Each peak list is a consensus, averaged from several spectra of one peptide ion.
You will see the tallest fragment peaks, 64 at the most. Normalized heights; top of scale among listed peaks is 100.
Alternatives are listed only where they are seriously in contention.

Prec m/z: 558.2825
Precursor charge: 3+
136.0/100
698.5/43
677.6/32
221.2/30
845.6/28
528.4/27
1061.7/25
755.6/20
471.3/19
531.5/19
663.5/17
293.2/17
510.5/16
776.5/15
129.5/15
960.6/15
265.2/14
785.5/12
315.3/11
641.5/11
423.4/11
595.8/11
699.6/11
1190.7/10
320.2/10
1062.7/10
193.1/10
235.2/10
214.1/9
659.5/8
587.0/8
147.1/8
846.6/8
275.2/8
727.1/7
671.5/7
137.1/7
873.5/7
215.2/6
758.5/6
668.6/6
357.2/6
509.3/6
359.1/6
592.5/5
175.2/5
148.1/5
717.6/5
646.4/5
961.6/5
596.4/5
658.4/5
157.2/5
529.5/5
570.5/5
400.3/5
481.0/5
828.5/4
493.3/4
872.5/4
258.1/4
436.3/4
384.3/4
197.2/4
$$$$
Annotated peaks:
y1 +K	147.1
y3 +PA	315.3
y4 +R	471.3
y5 +G	528.4
y6 +L	641.5
y7 +G	698.5
y8 +F	845.6
y8++	423.4
y9 +D	960.6
y9++	481.0
y10 +T	1061.7
y10++	531.5
y11 +E	1190.7
y11++	595.8
y12++ +Y	677.6
y13++ +V	727.1
y14++ +G	755.6
b2 +YG	221.2
b3 +V	320.2
y5-H2O	510.5
y11-H2O++	587.0
y12-H2O++	668.6
a2	193.1
imm(Y)	136.0
y5 isotope	529.5
y7 isotope	699.6
y8 isotope	846.6
y9 isotope	961.6
y10 isotope	1062.7
Possible sequences: {"YGVYETDFGLGRPAK": 0.99}
Formula: C77H113N19O23
Monoisotopic mass: 1671.8257 Da

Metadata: Species of origin: Zea mays. Ions fragmented via HCD. Fragment tolerance: 0.5 m/z.